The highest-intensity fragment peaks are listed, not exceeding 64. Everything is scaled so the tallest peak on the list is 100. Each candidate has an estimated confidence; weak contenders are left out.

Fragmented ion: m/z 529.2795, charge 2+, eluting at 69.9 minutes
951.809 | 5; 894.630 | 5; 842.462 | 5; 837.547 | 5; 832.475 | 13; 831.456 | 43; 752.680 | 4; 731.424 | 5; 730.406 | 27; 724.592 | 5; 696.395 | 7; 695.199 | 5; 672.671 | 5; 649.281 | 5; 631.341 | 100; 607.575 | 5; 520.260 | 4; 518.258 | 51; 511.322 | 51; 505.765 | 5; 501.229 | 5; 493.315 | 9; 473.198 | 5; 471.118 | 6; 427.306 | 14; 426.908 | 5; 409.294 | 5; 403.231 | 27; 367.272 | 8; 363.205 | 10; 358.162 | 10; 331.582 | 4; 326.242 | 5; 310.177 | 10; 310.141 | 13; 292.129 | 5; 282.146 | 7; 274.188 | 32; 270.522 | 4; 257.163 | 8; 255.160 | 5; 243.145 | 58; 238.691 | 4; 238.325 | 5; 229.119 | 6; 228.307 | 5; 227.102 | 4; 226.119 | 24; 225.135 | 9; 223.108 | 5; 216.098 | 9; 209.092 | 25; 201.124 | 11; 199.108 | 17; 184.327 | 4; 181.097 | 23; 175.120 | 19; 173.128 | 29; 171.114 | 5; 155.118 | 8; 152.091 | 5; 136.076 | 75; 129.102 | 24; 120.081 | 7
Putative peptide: EPTVIDEVR
Match confidence: confident
Alternatives: nothing close
Mods: none; Chemical formula: C45H76N12O17; Calculated mass: 1056.5451 Da; Precursor mass error: -0.7 ppm; Bond coverage: 7 of 8; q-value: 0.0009; Neutral mass: 1056.544 Da; Stretches of unproven order: E1-P2
Fragment ions:
951.809 | 5 <n/a>; 894.630 | 5 <n/a>; 842.462 | 5 <n/a>; 837.547 | 5 <n/a>; 832.475 | 13 <n/a>; 831.456 | 43 <y7>; 752.680 | 4 <n/a>; 731.424 | 5 <n/a>; 730.406 | 27 <y6>; 724.592 | 5 <n/a>; 696.395 | 7 <n/a>; 695.199 | 5 <n/a>; 672.671 | 5 <n/a>; 649.281 | 5 <n/a>; 631.341 | 100 <y5>; 607.575 | 5 <n/a>; 520.260 | 4 <n/a>; 518.258 | 51 <y4>; 511.322 | 51 <n/a>; 505.765 | 5 <n/a>; 501.229 | 5 <y4-NH3>; 493.315 | 9 <n/a>; 473.198 | 5 <n/a>; 471.118 | 6 <n/a>; 427.306 | 14 <n/a>; 426.908 | 5 <n/a>; 409.294 | 5 <n/a>; 403.231 | 27 <y3>; 367.272 | 8 <n/a>; 363.205 | 10 <n/a>; 358.162 | 10 <internal-IDE>; 331.582 | 4 <n/a>; 326.242 | 5 <n/a>; 310.177 | 10 <n/a>; 310.141 | 13 <b3-H2O>; 292.129 | 5 <n/a>; 282.146 | 7 <n/a>; 274.188 | 32 <y2>; 270.522 | 4 <n/a>; 257.163 | 8 <y2-NH3>; 255.160 | 5 <n/a>; 243.145 | 58 <n/a>; 238.691 | 4 <n/a>; 238.325 | 5 <n/a>; 229.119 | 6 <n/a>; 228.307 | 5 <n/a>; 227.102 | 4 <b2>; 226.119 | 24 <n/a>; 225.135 | 9 <n/a>; 223.108 | 5 <n/a>; 216.098 | 9 <n/a>; 209.092 | 25 <b2-H2O>; 201.124 | 11 <n/a>; 199.108 | 17 <a2>; 184.327 | 4 <n/a>; 181.097 | 23 <n/a>; 175.120 | 19 <y1>; 173.128 | 29 <n/a>; 171.114 | 5 <n/a>; 155.118 | 8 <n/a>; 152.091 | 5 <n/a>; 136.076 | 75 <n/a>; 129.102 | 24 <n/a>; 120.081 | 7 <n/a>

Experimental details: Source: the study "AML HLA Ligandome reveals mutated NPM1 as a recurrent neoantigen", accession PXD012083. The sample originates from Homo sapiens. Recorded for this sample: material: peripheral blood mononuclear cells; clinical group: acute myeloid leukemia; extract: HLA-bound peptides (immunoprecipitation). Proteolytic digestion was not part of the sample preparation. Peptide fragmentation: HCD.